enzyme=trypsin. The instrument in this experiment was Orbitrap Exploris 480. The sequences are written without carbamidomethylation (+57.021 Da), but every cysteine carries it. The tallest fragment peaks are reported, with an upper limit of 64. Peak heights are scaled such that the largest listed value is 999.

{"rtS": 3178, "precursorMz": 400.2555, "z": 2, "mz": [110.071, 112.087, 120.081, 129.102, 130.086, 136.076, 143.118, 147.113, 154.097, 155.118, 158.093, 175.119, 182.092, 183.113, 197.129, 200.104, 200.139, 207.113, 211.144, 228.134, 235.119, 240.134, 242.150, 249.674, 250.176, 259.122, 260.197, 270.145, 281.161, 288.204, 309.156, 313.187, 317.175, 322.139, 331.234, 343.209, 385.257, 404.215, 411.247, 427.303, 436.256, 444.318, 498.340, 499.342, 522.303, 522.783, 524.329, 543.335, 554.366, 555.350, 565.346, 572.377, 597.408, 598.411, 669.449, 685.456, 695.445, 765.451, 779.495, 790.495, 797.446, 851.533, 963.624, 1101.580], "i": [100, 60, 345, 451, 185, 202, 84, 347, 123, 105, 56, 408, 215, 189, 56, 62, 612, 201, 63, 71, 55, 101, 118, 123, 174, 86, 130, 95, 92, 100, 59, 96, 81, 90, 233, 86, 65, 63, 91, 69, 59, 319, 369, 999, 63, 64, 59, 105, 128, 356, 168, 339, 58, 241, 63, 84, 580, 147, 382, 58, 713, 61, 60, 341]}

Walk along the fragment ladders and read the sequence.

The precursor ion at m/z 400.2555 carries charge 2+, so its neutral mass is 798.496 Da.

Beginning at water plus a proton (19.018), read the y ions from the C-terminus:
y1 147.113: +128.095 = K
y2 260.197: +113.084 = L/I
y3 331.234: +71.037 = A
y4 444.318: +113.084 = L/I
y5 572.377: +128.059 = Q
y6 685.456: +113.079 = L/I
Intact peptide (MH+) less the final y ion: 114.05 = N

The spectrum is assigned to NLQIAIK, calculated mass 798.496 Da. The ladders do not distinguish L from I.

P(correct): 99%
Fragment assignments:
200.139 a2
129.102 y1-H2O
555.350 y5-NH3
147.113 y1
572.377 y5
444.318 y4
331.234 y3
130.086 y1-NH3
260.197 y2
313.187 int(QIA)
685.456 y6
228.134 b2
522.303 b5-H2O